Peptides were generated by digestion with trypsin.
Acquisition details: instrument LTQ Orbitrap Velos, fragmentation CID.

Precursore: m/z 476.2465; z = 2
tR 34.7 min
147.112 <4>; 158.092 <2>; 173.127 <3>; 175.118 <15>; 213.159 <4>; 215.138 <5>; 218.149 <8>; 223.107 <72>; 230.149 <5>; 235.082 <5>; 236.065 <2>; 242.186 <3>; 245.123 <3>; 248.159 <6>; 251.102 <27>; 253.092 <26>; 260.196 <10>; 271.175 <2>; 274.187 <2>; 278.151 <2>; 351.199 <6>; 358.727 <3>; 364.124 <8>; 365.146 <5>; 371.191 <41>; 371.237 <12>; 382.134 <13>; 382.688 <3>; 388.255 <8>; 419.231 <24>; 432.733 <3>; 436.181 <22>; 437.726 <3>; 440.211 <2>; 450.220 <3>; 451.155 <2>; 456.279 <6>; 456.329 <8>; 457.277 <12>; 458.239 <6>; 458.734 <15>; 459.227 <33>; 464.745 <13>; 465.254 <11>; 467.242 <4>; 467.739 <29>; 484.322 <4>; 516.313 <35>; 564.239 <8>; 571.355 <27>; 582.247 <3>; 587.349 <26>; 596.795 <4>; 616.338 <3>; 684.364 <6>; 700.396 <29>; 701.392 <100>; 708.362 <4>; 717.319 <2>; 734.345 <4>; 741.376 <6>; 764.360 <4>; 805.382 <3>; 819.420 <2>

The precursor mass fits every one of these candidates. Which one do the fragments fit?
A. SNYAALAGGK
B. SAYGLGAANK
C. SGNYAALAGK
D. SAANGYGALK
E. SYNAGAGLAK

Answer: E
b and y ions matched: 7 for A, 3 for B, 6 for C, 6 for D and 15 for E.

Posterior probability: 0.99
Marked peaks:
  147.11 y1
  218.15 y2
  223.11 a2
  230.15 y5^2+
  251.10 b2
  351.20 y8^2+
  365.15 b3
  388.26 y4
  432.73 y9^2+
  436.18 b4
  467.24 precursor-H2O^2+
  516.31 y6
  564.24 b6
  587.35 y7
  684.36 y8-NH3
  701.39 y8
  717.32 b8-NH3
  734.35 b8
  805.38 b9